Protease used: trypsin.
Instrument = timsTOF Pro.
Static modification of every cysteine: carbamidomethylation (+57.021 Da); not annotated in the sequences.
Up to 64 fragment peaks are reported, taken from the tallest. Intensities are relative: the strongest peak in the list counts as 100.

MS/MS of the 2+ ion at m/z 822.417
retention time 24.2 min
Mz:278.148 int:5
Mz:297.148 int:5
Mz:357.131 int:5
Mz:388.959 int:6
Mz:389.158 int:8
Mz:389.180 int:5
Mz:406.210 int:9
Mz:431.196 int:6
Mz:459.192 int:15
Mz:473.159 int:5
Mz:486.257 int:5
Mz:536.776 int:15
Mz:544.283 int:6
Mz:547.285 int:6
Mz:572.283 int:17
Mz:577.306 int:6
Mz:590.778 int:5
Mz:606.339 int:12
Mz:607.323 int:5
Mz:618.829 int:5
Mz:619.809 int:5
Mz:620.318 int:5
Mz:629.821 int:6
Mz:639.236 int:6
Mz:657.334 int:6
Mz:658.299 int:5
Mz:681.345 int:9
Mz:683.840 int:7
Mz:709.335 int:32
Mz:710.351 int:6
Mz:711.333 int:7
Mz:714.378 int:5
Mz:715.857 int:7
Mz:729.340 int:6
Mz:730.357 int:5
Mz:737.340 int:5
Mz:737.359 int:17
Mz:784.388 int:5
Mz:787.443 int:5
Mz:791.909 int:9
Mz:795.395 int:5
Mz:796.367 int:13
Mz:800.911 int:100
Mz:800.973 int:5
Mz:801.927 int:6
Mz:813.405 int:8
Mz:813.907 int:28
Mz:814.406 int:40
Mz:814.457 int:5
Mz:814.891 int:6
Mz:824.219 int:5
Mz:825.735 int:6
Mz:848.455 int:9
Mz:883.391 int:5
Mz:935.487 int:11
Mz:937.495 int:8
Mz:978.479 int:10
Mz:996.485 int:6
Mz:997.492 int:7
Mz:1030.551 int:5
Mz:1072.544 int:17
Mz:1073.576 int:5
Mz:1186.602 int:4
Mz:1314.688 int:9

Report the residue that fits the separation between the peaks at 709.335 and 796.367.
Between the peaks lies a gap of 87.032, matching serine (S), for which the residue mass is 87.032.

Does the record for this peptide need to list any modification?
Yes - carbamylation on K12.

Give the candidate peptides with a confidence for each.
  GLCGAIHSSIAK[Carbamyl]QMK: fairly high

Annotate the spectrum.
278.148: y2; 406.210: y3; 577.306: y4; 848.455: y7; 935.487: y8; 1072.544: y9; 536.776: y9²⁺; 737.359: y13²⁺; 459.192: b5; 572.283: b6; 709.335: b7; 796.367: b8; 883.391: b9; 996.485: b10; 619.809: b12²⁺; 683.840: b13²⁺; 389.180: y3-NH3; 620.318: y11-NH3²⁺; 978.479: b10-H2O; 544.283: a6; 681.345: a7; 813.405: precursor-H2O²⁺; 997.492: b10 isotope

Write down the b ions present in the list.
b5, b6, b7, b8, b9, b10, b12 and b13.

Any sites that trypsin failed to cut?
No site was missed.

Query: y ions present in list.
y2, y3, y4, y7, y8, y9 and y13.

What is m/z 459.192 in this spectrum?
The signal at m/z 459.192 is annotated b5: the first 5 residues (GLCGA), charge 1+.